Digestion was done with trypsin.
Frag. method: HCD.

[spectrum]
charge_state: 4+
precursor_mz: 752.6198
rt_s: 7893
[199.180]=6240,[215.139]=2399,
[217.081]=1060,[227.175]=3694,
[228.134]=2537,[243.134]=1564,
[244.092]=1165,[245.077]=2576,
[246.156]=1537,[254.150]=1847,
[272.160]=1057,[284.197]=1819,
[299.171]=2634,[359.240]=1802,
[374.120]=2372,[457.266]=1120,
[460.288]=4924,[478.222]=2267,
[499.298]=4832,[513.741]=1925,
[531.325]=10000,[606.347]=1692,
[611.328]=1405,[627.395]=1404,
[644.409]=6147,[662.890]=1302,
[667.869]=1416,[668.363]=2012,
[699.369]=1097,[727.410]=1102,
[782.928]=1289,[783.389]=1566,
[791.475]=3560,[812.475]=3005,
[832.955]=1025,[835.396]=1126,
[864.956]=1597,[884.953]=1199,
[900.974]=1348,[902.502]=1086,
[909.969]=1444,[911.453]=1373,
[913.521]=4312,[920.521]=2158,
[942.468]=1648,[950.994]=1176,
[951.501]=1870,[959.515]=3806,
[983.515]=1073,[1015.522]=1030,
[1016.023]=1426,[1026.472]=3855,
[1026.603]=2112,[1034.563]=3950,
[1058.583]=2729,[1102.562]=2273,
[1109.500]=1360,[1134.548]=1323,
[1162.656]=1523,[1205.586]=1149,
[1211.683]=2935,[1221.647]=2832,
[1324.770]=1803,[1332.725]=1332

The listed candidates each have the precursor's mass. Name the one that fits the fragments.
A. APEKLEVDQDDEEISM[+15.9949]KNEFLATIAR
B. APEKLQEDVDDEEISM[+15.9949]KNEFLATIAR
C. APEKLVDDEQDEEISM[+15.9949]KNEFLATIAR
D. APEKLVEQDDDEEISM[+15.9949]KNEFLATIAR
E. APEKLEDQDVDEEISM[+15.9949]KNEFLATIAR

Choice E, APEKLEDQDVDEEISM[+15.9949]KNEFLATIAR.

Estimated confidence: almost certain, 99%
Annotation: y2 (246.16), y3 (359.24), internal DEE (374.12), y4 (460.29), b9++ (513.74), y5 (531.33), y6 (644.41), b6 (668.36), b7 (783.39), y7 (791.48), y8-H2O (902.50), b8 (911.45), y8 (920.52), b9 (1026.47), y9 (1034.56), y10 (1162.66), y12-CH4SO (1332.73)
Likely interfering peptide: LLETAM[+15.9949]QELGQITGQKPQVR, 3+, precursor 752.74. Ions: b2 (227.18), b4 (457.27), y4 (499.30), y5 (627.40), y7 (812.48), y8 (913.52), y9 (1026.60), y11 (1211.68), y12 (1324.77)